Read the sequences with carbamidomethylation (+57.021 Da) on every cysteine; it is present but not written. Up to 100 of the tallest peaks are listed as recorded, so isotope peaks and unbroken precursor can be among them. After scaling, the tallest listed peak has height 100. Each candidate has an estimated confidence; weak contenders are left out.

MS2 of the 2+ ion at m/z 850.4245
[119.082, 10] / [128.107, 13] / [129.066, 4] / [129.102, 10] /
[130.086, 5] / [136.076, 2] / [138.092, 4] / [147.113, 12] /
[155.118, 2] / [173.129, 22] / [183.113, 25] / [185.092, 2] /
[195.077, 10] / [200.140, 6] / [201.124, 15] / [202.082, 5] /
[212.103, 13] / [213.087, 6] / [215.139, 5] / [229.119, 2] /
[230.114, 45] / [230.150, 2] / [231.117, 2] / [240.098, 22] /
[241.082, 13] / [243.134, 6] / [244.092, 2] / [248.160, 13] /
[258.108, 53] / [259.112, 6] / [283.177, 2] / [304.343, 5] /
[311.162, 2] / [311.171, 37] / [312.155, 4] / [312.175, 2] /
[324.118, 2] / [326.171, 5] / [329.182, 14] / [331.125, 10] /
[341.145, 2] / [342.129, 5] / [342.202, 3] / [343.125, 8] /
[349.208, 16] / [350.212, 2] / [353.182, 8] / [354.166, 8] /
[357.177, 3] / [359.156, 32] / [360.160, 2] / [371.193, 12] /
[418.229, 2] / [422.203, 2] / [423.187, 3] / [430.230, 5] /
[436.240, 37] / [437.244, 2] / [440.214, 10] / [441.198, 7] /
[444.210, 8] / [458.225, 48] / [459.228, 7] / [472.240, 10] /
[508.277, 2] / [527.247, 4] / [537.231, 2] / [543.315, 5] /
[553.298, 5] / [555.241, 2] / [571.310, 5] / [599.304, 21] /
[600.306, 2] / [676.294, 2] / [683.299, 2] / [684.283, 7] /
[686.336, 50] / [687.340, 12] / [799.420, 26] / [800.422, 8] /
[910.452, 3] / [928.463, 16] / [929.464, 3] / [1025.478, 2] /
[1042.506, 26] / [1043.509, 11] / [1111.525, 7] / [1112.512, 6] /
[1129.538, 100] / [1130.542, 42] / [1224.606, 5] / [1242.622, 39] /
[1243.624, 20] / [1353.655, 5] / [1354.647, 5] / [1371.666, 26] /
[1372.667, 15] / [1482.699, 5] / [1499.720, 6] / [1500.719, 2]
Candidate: VTQEISNQ[+0.9840]ISYSTTK
Probability correct: 98%
Mods: deamidation on Q8
Monoisotopic mass: 1698.8312 Da
Explained intensity: 88%
Cleavages seen: 13 of 14
Neutral mass: 1698.834 Da
Order not shown by the fragments: V1-T2
Interpreted peaks:
y10+ 1129.538
internal QE 258.108
y6+ 686.336
b4+ 458.225
internal TQ 230.114
y10+ iso1 1130.542
y11+ 1242.622
b3-H2O+ 311.171
y4+ 436.240
internal TQE 359.156
y9+ 1042.506
y12+ 1371.666
y7+ 799.420
b2-H2O+ 183.113
a2+ 173.129
internal QE-H2O 240.098
y5+ 599.304
y11+ iso1 1243.624
y8+ 928.463
y3+ 349.208
b2+ 201.124
y12+ iso1 1372.667
b3+ 329.182
y2+ 248.160
internal TQ-H2O 212.103
y6+ iso1 687.340
y1+ 147.113
internal QEI 371.193
y9+ iso1 1043.509
internal TQEI 472.240
y1-H2O+ 129.102
b4-H2O+ 440.214
internal SNQ[+0.9840] 331.125
internal QEI-H2O 353.182
internal EISN 444.210
y7+ iso1 800.422
b4-NH3+ 441.198
b4+ iso1 459.228
y10-H2O+ 1111.525
y10-NH3+ 1112.512
internal EI 243.134
y13+ 1499.720
internal QE iso1 259.112
internal EI-CO 215.139
y1-NH3+ 130.086
b5-H2O+ 553.298
internal SN 202.082
a4+ 430.230
a5+ 543.315
b5+ 571.310
y13-NH3+ 1482.699
y12-NH3+ 1354.647
y11-H2O+ 1224.606
y12-H2O+ 1353.655
b3-NH3+ 312.155
y8-H2O+ 910.452
internal NQ[+0.9840]I 357.177
y8+ iso1 929.464
Y immonium 136.076
internal NQ[+0.9840] 244.092
y13+ iso1 1500.719
internal TQE-H2O 341.145
y4+ iso1 437.244
y5+ iso1 600.306
internal TQE iso1 360.160
y9-NH3+ 1025.478
y2-H2O+ 230.150
b3-H2O+ iso1 312.175
y3+ iso1 350.212
y4-H2O+ 418.229
internal TQ iso1 231.117

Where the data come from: Digestion enzyme: trypsin. Instrument | Q Exactive.